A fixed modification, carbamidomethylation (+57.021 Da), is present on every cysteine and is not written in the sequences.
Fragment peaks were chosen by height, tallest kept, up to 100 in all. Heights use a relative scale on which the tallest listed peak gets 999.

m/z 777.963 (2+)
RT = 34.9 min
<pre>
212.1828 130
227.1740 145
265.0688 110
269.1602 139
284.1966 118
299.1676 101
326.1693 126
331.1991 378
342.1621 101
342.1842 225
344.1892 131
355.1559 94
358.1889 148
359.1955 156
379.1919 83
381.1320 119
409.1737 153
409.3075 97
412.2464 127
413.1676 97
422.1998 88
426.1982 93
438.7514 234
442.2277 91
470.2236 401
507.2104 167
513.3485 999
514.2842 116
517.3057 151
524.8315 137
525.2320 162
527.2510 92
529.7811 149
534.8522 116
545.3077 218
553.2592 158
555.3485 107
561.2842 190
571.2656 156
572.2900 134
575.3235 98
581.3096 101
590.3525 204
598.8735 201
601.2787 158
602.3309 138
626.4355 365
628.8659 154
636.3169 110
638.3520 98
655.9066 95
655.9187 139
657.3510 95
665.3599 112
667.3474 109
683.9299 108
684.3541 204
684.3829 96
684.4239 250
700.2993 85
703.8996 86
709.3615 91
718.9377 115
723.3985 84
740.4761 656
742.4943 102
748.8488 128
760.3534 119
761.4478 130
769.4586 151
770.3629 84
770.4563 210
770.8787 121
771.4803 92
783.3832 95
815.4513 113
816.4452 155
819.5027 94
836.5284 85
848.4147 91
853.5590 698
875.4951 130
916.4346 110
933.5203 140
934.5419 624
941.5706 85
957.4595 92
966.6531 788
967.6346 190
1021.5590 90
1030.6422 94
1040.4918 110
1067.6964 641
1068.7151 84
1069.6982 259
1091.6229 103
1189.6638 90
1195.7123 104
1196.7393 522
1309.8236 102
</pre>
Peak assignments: y4 (513.3485) | y5 +I (626.4355) | y6 +N (740.4761) | y7 +L (853.5590) | y8 +L (966.6531) | y9 +T (1067.6964) | y10 +E (1196.7393) | y10²⁺ (598.8735) | y11 +L (1309.8236) | y12²⁺ +G (683.9299) | b4 (359.1955) | b8 (815.4513) | y7-NH3 (836.5284) | y10-NH3²⁺ (590.3525) | y13-NH3²⁺ (718.9377) | b5-H2O (470.2236) | b6-H2O (571.2656) | b7-H2O (684.3541) | a4 (331.1991) | prec-NH3²⁺ (769.4586)
Best candidate: TSGLETLLNIPIKR 0.99
Mods: none
Calculated monoisotopic mass: 1553.9141 Da
Intensity explained: 40%
Cleavages seen: 9 of 13
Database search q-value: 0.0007
Protein: Desmoplakin (Dsp, E9Q557)
Cleavage: one end was not made by the enzyme

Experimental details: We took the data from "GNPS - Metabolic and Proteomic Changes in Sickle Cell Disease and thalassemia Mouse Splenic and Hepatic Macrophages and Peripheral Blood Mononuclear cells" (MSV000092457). The analysed material came from Mus musculus. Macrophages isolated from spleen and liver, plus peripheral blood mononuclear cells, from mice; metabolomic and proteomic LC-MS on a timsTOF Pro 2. Sample conditions: material: spleen macrophages; health: beta-thalassemia; genotype: Hbbth3/+ (heterozygous beta1/beta2 globin deletion). Proteolysis: trypsin. Acquisition instrument: timsTOF Pro 2.